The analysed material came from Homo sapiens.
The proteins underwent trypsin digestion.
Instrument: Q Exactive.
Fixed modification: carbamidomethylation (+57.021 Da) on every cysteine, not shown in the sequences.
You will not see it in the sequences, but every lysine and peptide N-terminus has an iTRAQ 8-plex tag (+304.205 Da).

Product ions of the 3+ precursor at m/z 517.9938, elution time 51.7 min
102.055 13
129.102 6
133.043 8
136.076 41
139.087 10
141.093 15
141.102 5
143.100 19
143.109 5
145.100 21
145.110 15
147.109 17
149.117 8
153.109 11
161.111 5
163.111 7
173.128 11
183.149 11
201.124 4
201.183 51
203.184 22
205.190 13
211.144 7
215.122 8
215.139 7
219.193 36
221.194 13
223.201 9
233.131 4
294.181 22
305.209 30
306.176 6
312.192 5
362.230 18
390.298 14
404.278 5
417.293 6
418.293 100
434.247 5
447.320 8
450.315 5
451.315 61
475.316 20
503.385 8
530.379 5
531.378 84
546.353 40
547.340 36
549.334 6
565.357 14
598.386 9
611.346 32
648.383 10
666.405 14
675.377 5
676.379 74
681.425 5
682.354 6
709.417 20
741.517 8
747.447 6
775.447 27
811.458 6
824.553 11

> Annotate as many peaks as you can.
y1 451.315
y2 611.346
y2++ 306.176
y4 811.458
b1 418.293
b2 531.378
b4 741.517
b5-H2O 824.553
a1 390.298
a2 503.385
internal PLT-H2O 294.181
internal PLT 312.192
immonium C(cam) 133.043
intact tag 305.209

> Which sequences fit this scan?
ILPLTVCK [0.95]

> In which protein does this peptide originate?
Complement component C7 (C7, P10643), residues 737 to 744.

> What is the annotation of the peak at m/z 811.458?
m/z 811.458 is labelled y4, which refers to the last 4 residues (TVCK), charge 1+.

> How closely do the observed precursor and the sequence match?
theoretical_mz=517.9966; error=-5.4 ppm.

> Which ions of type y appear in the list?
y1, y2 and y4.